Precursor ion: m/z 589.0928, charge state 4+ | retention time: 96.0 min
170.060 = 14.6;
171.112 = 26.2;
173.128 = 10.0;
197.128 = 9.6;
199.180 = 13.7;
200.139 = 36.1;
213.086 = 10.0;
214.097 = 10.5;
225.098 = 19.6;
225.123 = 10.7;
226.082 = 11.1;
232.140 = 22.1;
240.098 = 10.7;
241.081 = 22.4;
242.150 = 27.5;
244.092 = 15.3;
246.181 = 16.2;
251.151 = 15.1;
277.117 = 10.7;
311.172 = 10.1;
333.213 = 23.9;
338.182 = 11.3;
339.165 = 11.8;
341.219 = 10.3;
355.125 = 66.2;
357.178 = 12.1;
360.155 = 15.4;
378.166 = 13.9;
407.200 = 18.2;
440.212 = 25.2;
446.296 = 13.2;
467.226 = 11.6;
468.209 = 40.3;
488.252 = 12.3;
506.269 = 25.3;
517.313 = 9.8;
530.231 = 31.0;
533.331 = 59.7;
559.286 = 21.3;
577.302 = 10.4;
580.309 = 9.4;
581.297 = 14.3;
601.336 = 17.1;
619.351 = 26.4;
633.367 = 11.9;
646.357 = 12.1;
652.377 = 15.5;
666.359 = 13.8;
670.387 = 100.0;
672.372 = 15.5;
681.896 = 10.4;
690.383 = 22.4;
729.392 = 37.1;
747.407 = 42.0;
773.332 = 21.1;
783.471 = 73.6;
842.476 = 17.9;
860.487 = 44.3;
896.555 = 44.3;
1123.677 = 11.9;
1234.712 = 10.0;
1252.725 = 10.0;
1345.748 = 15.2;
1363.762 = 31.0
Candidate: AVAKFETLLQENLLLHSLSVK
How sure: very strong, 99%
Chemical formula: C108H181N27O31
Error: +0.2 ppm
Bonds covered: 15 of 20
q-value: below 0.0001
Protein match: Isoleucine--tRNA ligase (ileS, A0A0B6AVD3)
Species: Priestia megaterium
Measured neutral mass: 2352.342 Da
Order taken from the database: A1-V2, K4-F5, L9-Q10, N12-L13, V20-K21
Annotated peaks: 171.112 [b2]; 200.139 [int. AK]; 225.098 [int. HS]; 226.082 [int. EN-H2O]; 242.150 [b3]; 244.092 [int. EN]; 246.181 [y2]; 251.151 [int. LH]; 277.117 [int. FE]; 333.213 [y3]; 338.182 [int. LHS]; 339.165 [int. ENL-H2O]; 341.219 [int. NLL]; 357.178 [int. ENL]; 360.155 [int. FET-H2O]; 378.166 [int. FET]; 446.296 [y4]; 517.313 [b5]; 533.331 [y5]; 646.357 [b6]; 652.377 [y6-H2O]; 670.387 [y6]; 681.896 [y12-H2O^2]; 747.407 [b7]; 783.471 [y7]; 860.487 [b8]; 896.555 [y8]; 1123.677 [y10]; 1234.712 [y11-H2O]; 1252.725 [y11]; 1363.762 [y12-NH3]

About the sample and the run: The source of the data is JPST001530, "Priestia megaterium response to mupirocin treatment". Biological source: Priestia megaterium NBRC 15308 = ATCC 14581. The sample: strain: NBRC 15308 (ATCC 14581). Digestion enzyme: trypsin. MS used: Q Exactive.